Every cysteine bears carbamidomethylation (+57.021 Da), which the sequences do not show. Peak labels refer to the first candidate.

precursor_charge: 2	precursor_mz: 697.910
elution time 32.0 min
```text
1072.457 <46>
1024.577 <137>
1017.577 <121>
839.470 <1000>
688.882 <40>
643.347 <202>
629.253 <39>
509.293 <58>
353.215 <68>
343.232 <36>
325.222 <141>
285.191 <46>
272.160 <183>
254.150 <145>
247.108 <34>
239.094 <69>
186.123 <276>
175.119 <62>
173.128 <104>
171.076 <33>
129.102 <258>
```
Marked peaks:
m/z 175.119: y1
m/z 643.347: y6
m/z 839.470: y8
m/z 1024.577: y10
m/z 272.160: b3
m/z 254.150: b3-H2O
m/z 353.215: b4-H2O
m/z 186.123: int(GK)
m/z 285.191: int(VGK)
m/z 325.222: int(KPV)
First choice: IGTVGKPVPGNSLR [90%]
Modified residues: none | Calculated mass: 1393.8041 Da | Neutral mass: 1393.805 Da | Order not shown by the fragments: I1-T3, G5-K6, P7-V8, P9-L13

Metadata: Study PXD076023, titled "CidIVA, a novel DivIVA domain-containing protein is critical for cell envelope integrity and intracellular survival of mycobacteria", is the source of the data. FLAG immunoprecipitation from cell lysates; reduction with TCEP, alkylation with iodoacetamide, trypsin digestion 16 h at 37 °C, C18 cleanup; LC-MS/MS on Orbitrap, Proteome Discoverer results. The sample: organism: Mycobacterium smegmatis; material: cell lysate immunoprecipitate; treatment: anti-FLAG pull-down; time: 12 h growth. Cleaved with trypsin. Data were collected with HCD fragmentation on orbitrap.